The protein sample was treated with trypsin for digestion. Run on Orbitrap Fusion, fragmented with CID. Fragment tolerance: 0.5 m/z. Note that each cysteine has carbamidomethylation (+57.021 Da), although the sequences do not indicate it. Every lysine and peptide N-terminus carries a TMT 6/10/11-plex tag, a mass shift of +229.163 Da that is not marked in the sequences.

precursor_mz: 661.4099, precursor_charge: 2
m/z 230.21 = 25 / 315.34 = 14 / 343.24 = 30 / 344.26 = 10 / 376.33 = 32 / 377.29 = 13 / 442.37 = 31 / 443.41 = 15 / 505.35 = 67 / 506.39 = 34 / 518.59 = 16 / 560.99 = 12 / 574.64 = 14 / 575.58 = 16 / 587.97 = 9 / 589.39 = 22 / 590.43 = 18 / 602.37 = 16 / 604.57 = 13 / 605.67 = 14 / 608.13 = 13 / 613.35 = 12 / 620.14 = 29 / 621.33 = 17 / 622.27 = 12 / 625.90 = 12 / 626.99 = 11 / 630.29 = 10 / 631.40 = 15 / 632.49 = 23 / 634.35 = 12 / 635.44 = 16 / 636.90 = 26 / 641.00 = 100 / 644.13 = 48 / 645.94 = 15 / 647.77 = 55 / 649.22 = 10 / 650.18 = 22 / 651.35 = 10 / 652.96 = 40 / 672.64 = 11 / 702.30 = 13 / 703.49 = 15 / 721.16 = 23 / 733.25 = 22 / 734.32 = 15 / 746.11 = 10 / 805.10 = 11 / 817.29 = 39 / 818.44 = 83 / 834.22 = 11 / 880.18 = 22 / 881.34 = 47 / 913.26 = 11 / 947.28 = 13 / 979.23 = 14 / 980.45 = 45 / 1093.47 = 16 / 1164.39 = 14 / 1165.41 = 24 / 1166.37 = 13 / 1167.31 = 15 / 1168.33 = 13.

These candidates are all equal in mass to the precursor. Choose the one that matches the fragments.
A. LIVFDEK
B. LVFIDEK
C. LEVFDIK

Chosen: B (LVFIDEK). The number of matched b and y ions is 7 for A, 11 for B and 4 for C.

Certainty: 0.99
Peaks accounted for:
* 376.33 = y1+
* 505.35 = y2+
* 620.14 = y3+
* 733.25 = y4+
* 343.24 = b1+
* 442.37 = b2+
* 589.39 = b3+
* 702.30 = b4+
* 817.29 = b5+
* 602.37 = y3-H2O+
* 315.34 = a1+